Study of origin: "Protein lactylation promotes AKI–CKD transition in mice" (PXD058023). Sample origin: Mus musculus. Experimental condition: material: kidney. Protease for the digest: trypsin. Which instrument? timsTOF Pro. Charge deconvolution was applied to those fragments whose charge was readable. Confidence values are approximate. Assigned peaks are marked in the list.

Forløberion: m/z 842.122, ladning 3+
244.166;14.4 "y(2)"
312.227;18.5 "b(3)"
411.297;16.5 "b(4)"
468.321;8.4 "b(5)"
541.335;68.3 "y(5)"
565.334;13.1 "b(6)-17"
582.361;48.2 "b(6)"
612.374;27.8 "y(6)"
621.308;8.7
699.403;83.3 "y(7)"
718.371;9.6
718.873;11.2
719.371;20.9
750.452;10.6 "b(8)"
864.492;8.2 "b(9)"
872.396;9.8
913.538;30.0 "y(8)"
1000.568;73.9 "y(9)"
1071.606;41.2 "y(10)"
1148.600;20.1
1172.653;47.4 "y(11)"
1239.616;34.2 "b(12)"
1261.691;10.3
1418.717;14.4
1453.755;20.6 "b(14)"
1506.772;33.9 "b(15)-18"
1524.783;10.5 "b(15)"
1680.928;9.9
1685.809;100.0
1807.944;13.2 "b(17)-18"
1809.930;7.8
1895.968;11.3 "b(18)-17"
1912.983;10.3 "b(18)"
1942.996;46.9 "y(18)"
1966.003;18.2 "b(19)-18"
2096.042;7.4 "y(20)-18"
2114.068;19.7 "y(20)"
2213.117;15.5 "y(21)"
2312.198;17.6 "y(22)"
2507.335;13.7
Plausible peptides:
#1 VIVVGNPANTNC[Carbamidomethyl]LTASK[hydroxyisobutyryl]SAPSIPK 0.90
Mods: carbamidomethylation on C12 and hydroxyisobutyrylation on K17 | Elemental formula: C109H186N30O36S | Theoretical neutral mass: 2523.3367 Da | Cleavages seen: 16 of 23 | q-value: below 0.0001 | Protein: Malate dehydrogenase, cytoplasmic (Mdh1, P14152) | Order not shown by the fragments: V1-I2, P7-A8, T10-C12, P20-I22, P23-K24